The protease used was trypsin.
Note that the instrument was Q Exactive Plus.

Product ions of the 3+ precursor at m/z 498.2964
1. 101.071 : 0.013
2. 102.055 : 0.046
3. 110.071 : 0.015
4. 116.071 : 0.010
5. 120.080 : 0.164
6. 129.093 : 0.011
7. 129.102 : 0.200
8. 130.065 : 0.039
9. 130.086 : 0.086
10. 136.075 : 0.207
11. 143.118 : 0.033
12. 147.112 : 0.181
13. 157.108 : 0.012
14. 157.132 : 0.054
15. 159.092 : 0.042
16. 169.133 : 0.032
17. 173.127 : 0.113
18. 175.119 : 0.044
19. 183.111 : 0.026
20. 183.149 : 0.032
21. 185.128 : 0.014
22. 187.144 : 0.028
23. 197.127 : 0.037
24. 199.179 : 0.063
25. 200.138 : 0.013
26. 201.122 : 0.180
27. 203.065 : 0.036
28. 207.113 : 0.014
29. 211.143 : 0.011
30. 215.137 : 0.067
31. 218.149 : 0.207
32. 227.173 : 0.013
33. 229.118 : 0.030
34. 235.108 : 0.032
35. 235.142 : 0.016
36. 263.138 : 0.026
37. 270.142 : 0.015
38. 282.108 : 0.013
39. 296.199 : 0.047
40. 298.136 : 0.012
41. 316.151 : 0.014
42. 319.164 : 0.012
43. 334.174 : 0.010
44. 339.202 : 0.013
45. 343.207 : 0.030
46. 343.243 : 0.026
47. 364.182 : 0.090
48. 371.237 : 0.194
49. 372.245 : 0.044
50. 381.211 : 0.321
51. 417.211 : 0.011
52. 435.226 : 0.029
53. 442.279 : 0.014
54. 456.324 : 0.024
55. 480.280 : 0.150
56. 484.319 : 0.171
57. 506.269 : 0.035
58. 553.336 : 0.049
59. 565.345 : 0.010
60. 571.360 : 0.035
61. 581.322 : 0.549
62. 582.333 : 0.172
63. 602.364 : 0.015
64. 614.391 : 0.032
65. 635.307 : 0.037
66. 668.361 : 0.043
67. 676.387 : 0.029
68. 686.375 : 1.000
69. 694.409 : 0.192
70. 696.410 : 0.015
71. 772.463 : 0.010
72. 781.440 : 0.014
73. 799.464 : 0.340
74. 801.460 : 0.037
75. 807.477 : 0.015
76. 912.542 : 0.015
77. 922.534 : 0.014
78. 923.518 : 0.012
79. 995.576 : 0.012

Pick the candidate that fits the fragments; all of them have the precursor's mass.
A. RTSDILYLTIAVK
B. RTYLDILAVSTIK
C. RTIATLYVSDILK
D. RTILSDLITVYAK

(D)

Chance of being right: 0.99
Annotation: [(129.102, "y1-H2O"), (130.086, "y1-NH3"), (136.075, "immonium Y"), (147.112, "y1"), (187.144, "TI-CO internal"), (197.127, "TI-H2O internal"), (199.179, "IL-CO internal"), (200.138, "y2-H2O"), (201.122, "y2-NH3"), (203.065, "SD internal"), (207.113, "YA-CO internal"), (215.137, "TI internal"), (218.149, "y2"), (227.173, "IL internal"), (229.118, "DL internal"), (235.108, "YA internal"), (235.142, "VY-CO internal"), (263.138, "VY internal"), (298.136, "LSD-H2O internal"), (316.151, "LSD internal"), (334.174, "VYA internal"), (343.243, "a3"), (364.182, "y3-NH3"), (371.237, "b3"), (381.211, "y3"), (456.324, "a4"), (480.280, "y4"), (484.319, "b4"), (553.336, "b5-H2O"), (571.360, "b5"), (581.322, "y5"), (668.361, "b6-H2O"), (686.375, "b6"), (694.409, "y6"), (799.464, "b7"), (912.542, "b8"), (995.576, "b9-H2O")]